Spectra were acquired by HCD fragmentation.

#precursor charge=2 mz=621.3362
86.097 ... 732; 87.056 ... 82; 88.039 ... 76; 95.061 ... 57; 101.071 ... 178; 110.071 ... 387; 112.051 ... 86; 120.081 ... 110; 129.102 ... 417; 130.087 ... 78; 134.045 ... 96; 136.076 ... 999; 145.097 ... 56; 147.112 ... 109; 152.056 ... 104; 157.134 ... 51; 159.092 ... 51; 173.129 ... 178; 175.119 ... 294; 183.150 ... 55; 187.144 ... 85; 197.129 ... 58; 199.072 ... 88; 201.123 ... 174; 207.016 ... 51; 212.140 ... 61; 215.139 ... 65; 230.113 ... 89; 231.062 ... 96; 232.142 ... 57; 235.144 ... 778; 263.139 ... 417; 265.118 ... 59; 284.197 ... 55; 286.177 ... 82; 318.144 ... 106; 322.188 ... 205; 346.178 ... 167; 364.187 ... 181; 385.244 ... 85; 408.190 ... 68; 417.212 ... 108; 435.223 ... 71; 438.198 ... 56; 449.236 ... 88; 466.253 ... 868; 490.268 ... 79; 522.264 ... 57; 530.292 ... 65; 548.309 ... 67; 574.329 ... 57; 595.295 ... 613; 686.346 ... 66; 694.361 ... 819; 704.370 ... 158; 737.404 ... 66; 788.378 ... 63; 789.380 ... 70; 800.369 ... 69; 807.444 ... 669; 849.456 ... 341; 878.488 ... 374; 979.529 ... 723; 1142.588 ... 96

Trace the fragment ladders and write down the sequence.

With m/z 621.3362 and charge 2+, the precursor has a neutral mass of 1240.658 Da.

The y series goes from the C-terminus, and its starting value is water plus a proton (19.018):
y1 175.119: +156.101 = R
y2 232.142: +57.023 = G
y4 466.253: +234.111 = a gap (could be A + Y, or F + S, or H + P, in either order)
y5 595.295: +129.042 = E
y6 694.361: +99.066 = V
y7 807.444: +113.083 = L/I
y8 878.488: +71.044 = A
y9 979.529: +101.041 = T
y10 1142.588: +163.059 = Y
Gap from the last y ion to MH+: 99.08 = V

b ladder as read from the N-terminus, with a proton (1.007) as the base:
b2 263.139: +262.132 = a gap (could be V + Y, in either order)
b3 364.187: +101.048 = T
b4 435.223: +71.036 = A
b5 548.309: +113.086 = L/I

That gives VYTALVE{234.111}GR; these steps do not settle the rest. Leu and Ile weigh the same, so both are written L.

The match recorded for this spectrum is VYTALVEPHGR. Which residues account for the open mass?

The gap of 234.111 is PH, calculated 234.112.
Calculated mass 1240.656 Da; observed 1240.658 Da.

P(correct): 0.99
What each peak is: 136.076: immonium Y; 466.253: y4; 694.361: y6; 235.144: a2; 86.097: immonium L/I; 979.529: y9; 807.444: y7; 595.295: y5; 263.139: b2; 110.071: immonium H; 878.488: y8; 175.119: y1; 364.187: b3; 346.178: b3-H2O; 417.212: b4-H2O; 1142.588: y10; 449.236: internal YTAL; 385.244: internal TALV; 286.177: internal TAL; 490.268: y9++; 435.223: b4; 548.309: b5; 530.292: b5-H2O; 265.118: internal YT; 232.142: y2; 284.197: internal ALV